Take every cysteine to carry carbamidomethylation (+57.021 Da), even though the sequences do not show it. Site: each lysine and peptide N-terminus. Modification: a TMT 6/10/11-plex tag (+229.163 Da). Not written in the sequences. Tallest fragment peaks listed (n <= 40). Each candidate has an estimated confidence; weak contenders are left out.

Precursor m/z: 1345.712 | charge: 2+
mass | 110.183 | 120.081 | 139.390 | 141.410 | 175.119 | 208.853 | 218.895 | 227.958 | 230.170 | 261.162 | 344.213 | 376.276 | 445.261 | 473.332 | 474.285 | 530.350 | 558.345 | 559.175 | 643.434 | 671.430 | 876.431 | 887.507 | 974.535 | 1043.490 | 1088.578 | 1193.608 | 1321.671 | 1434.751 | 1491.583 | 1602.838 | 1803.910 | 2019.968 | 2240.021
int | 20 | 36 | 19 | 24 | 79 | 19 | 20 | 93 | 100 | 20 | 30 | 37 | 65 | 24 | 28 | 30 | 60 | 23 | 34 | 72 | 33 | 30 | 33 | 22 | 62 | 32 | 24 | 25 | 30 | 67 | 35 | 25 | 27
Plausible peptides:
1) GGTLISESNPALQGFISWELWR (confidence 0.99)
Modifications: only the fixed ones | Chemical formula: C121[13C]4H189N30[15N]O35 | Calculated mass: 2689.4067 Da | Intensity explained: 72% | Backbone bonds with an ion: 13 of 21 | Precursor neutral mass: 2689.409 Da | Order not shown by the fragments: G1-G2, S6-E7, P10-A11, G14-I16, S17-E19, L20-W21
Fragment assignments:
ion	m/z
tag ion	230.170
y1	175.119
b5	671.430
y13	1602.838
b3	445.261
b9	1088.578
b4	558.345
F immonium	120.081
y15	1803.910
a5	643.434
b8	974.535
y6	876.431
y9	1193.608
a4	530.350
b7	887.507
b2	344.213
y3	474.285
y17	2019.968
y11	1434.751
y10	1321.671
internal FI	261.162

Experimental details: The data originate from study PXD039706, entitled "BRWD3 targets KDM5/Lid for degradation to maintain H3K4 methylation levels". Biological source: Drosophila melanogaster. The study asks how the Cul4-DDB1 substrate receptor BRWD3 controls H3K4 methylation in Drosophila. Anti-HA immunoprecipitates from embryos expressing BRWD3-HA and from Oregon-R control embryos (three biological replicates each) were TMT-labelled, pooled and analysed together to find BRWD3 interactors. Recorded for this sample: material: embryos; time: 18-24 h after egg laying; extract: anti-HA immunoprecipitation; mixed conditions: BRWD3-HA IP and Oregon-R control IP, 3 replicates each. Digestion protease: trypsin. Fragmentation was carried out by HCD, with Orbitrap Fusion as the instrument.